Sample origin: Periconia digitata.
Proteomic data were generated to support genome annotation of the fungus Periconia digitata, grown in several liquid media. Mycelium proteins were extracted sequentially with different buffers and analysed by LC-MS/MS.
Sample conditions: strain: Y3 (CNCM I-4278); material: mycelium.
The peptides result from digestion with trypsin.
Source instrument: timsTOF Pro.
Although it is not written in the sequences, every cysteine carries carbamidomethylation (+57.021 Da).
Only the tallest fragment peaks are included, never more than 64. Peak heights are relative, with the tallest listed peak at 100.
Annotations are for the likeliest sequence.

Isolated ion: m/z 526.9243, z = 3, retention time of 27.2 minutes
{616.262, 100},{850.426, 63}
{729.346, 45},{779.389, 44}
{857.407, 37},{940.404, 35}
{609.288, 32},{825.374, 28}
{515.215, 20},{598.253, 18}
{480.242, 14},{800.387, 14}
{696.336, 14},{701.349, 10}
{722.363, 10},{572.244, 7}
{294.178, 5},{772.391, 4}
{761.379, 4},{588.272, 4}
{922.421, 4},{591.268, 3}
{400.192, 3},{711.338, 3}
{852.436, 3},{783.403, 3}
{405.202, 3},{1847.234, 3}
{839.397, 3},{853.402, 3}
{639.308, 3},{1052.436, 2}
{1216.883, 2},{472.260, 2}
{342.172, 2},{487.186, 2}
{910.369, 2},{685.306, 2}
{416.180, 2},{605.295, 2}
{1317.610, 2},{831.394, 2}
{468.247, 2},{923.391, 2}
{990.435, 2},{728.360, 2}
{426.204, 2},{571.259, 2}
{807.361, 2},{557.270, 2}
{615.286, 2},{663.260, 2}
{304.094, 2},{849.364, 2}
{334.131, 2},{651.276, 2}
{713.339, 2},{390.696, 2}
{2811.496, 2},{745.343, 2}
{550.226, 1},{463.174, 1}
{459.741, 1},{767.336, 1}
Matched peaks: 294.178 = y2, 480.242 = y4, 609.288 = y5, 722.363 = y6, 779.389 = y7, 850.426 = y8, 400.192 = b3, 515.215 = b4, 616.262 = b5, 729.346 = b6, 800.387 = b7, 857.407 = b8, 591.268 = y5-H2O, 761.379 = y7-H2O, 598.253 = b5-H2O, 711.338 = b6-H2O, 839.397 = b8-H2O, 588.272 = a5, 701.349 = a6, 772.391 = a7
Interpretation: RQDDTIAGIEGEFK
Chance of being right: 99%
Not ruled out: none close
Modifications: none | Formula: C67H107N19O25 | Monoisotopic mass: 1577.7686 Da | Bond coverage: 9 of 13 | Organism: Periconia digitata | Order not fixed by the main ion series: R1-D3, G11-E12, F13-K14